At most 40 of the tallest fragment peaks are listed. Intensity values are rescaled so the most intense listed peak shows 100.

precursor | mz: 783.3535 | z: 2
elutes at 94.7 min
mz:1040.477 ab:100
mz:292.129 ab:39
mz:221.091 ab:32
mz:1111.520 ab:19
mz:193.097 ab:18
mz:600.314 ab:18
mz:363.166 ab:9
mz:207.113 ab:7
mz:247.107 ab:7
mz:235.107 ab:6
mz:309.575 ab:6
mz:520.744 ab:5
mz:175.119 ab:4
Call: GYAYAPGNGDVYYR
Certainty: strong
Modifications: none | Elemental formula: C72H96N18O22 | Monoisotopic mass: 1564.6947 Da | Precursor mass error: -1.4 ppm | Cleavages seen: 6 of 13 | Protein: Cysteine--tRNA ligase (cysS, Q9I2U7) | Residues: 132-145 | Taxon: Pseudomonas aeruginosa | Residues the ladder does not order: G1-Y2, P6-D10, V11-Y13
Fragment annotation:
m/z 1040.48: y9
m/z 292.13: b3
m/z 221.09: b2
m/z 1111.52: y10
m/z 193.10: a2
m/z 600.31: y4
m/z 207.11: YA-CO internal
m/z 235.11: YA internal
m/z 520.74: y9 2+
m/z 175.12: y1

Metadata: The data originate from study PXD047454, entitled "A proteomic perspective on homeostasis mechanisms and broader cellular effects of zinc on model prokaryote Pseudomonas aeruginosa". The biological material was derived from Pseudomonas aeruginosa PAO1. Proteomic study of how zinc availability affects Pseudomonas aeruginosa, comparing cultures grown in M9 minimal medium with or without 14.2 µM added Zn2+. Strain MPAO1 and a cntM knockout unable to make the zinc-complexing metabolite pseudopaline were used, with biological triplicates analysed by both DDA and DIA. Recorded for this sample: material: cells; medium: M9 minimal medium; time: 16 h (mid-log phase). Digestion was done with trypsin. Spectra were acquired on Q Exactive.